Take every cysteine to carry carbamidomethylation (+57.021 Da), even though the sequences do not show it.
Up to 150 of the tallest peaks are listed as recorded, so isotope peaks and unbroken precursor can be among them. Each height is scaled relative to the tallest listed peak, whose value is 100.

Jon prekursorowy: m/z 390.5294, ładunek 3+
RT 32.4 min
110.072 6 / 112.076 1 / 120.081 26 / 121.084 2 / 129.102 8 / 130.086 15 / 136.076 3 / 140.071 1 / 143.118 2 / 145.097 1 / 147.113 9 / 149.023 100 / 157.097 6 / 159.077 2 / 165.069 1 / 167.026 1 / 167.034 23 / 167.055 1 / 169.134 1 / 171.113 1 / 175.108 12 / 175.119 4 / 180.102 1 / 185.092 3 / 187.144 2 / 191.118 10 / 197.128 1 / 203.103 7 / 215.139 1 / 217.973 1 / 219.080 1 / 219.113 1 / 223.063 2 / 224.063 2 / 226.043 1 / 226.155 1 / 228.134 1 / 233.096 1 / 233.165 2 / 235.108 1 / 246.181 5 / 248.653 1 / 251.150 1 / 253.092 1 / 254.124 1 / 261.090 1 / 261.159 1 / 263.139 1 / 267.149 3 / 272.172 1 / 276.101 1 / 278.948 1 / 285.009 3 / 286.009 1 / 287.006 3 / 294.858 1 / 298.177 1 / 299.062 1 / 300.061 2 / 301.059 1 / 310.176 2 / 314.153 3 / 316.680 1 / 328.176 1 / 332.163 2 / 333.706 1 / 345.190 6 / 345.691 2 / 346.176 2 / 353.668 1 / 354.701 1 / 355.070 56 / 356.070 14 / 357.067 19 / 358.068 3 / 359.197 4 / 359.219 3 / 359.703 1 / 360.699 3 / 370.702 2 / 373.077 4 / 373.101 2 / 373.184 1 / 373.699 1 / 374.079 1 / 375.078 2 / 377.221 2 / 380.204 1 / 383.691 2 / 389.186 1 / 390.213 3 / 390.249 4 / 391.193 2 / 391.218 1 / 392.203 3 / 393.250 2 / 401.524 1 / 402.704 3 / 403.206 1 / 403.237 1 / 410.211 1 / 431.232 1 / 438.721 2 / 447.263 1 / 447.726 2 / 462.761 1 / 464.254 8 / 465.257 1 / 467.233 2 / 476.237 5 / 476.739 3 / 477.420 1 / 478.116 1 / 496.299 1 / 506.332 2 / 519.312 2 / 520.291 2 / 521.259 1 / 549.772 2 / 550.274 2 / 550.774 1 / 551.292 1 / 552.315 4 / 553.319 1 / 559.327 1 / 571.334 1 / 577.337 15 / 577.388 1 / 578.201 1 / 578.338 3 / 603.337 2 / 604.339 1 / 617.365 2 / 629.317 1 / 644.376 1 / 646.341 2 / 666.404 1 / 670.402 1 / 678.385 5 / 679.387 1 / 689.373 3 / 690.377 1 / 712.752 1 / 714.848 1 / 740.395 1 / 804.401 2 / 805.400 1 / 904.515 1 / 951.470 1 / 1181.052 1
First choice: AFFDHK[GG]YK, probability 99%
Modified residues: a diglycine remnant of ubiquitin on K6 | Explained intensity: 22% | Cleavages seen: 7 of 7 | Taxon: Phaffia rhodozyma | Neutral mass: 1168.566 Da
Fragment assignments:
110.07	immonium H
120.08	immonium F
121.08	immonium F iso1
129.10	y1-H2O
130.09	y1-NH3
136.08	immonium Y
147.11	y1
191.12	a2
219.11	b2
310.18	y2
345.19	y4(2+)
345.69	y4(2+) iso1
402.70	y5(2+)
403.21	y5(2+) iso1
467.23	y6-H2O(2+)
476.24	y6(2+)
476.74	y6(2+) iso1
549.77	y7(2+)
550.27	y7(2+) iso1
550.77	y7(2+) iso2
552.32	y3
553.32	y3 iso1
689.37	y4
690.38	y4 iso1
804.40	y5
805.40	y5 iso1
951.47	y6

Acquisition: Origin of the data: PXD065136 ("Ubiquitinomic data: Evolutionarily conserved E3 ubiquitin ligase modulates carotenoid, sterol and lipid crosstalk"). Sample organism: Phaffia rhodozyma. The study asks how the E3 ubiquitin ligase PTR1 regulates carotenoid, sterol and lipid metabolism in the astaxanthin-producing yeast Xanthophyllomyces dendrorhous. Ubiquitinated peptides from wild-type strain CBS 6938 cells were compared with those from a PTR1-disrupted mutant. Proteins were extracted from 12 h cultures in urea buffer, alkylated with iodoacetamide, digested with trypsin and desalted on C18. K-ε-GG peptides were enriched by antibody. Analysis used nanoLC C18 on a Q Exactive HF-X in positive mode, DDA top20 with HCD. Recorded for this sample: strain: CBS 6938; genotype: wild type; material: cells; time: 12 h culture; extract: K-ε-GG ubiquitin remnant peptide enrichment. Cleavage enzyme: trypsin. Peptides were fragmented with HCD and the spectra were recorded on Q Exactive HF-X.